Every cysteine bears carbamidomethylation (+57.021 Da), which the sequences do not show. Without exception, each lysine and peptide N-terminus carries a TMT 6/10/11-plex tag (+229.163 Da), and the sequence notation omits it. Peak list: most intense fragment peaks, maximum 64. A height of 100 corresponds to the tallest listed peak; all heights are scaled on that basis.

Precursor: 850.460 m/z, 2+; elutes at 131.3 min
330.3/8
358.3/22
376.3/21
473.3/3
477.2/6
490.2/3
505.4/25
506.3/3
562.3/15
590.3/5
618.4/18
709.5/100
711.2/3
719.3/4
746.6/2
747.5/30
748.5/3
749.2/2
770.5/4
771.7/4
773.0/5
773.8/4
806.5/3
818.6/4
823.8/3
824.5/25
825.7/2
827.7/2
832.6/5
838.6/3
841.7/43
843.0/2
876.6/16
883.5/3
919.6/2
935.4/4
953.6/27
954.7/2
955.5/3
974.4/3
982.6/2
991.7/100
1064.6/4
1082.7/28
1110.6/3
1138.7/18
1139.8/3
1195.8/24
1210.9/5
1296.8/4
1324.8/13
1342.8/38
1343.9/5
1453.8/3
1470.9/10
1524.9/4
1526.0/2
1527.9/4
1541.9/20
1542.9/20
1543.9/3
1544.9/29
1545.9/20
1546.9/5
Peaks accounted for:
376.3,y1+ +K
562.3,y2+ +W
709.5,y3+ +F
824.5,y4+ +D
953.6,y5+ +E
1082.7,y6+ +E
1195.8,y7+ +L
1342.8,y8+ +F
358.3,b1+ +Q
505.4,b2+ +F
618.4,b3+ +L
747.5,b4+ +E
876.6,b5+ +E
991.7,b6+ +D
1138.7,b7+ +F
1324.8,b8+ +W
806.5,y4-H2O+
1064.6,y6-H2O+
330.3,a1+
841.7,p-H2O++
506.3,b2+ 13C
748.5,b4+ 13C
825.7,y4+ 13C
954.7,y5+ 13C
1139.8,b7+ 13C
1343.9,y8+ 13C
Possible peptides:
1) QFLEEDFWK | firm
PTMs: only the fixed ones; Elemental formula: C76[13C]8H120N14[15N]2O21; Explained intensity: 74%; Source protein: Alpha/beta-glucosidase agdc (PAPYR_7797, A0ABQ8UG69); Location: 192-200; Precursor neutral mass: 1698.905 Da; Specificity: one end was not made by the enzyme; Order not shown by the fragments: none

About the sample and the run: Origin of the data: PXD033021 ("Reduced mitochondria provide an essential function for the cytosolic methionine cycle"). Source organism: Paratrimastix pyriformis. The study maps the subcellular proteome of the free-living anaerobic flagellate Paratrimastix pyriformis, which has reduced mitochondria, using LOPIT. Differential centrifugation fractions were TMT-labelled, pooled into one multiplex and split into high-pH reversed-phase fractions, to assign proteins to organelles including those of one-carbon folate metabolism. Peptides were produced with trypsin as the protease. The mass spectrometer used was Orbitrap Fusion, with CID as the fragmentation method. Fragments were measured at unit resolution, so match them within 0.5 m/z.